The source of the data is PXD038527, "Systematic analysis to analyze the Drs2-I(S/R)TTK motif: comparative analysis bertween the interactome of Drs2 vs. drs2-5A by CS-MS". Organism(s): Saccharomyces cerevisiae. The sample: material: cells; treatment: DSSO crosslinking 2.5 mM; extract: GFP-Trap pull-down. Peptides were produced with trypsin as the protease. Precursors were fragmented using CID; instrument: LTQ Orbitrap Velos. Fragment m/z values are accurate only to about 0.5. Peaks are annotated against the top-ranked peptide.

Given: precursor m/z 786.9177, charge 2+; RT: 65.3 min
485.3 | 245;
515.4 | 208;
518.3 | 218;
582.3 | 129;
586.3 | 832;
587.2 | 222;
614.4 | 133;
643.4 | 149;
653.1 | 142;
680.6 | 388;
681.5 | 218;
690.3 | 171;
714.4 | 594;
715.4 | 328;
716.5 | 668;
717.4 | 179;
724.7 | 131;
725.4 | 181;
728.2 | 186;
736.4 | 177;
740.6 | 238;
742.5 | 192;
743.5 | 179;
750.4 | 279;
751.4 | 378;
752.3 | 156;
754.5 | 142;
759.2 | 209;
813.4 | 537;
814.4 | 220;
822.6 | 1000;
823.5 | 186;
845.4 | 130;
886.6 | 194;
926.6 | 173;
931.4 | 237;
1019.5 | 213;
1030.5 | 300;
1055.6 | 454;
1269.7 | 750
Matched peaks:
845.4: y8
1055.6: y10 +PI
1269.7: b12
518.3: b5 or y5
First choice: SGLFLPINVNDVPST (high)
PTMs: none
Molecular formula: C71H113N17O23
Precursor mass error: +0.8 ppm
Protein: Rho-GTPase-activating protein RGD3 (RGD3, P38870)
Organism: Saccharomyces cerevisiae
Precursor neutral mass: 1571.821 Da
Order taken from the database: S1-L5, P6-I7, N8-V12, P13-T15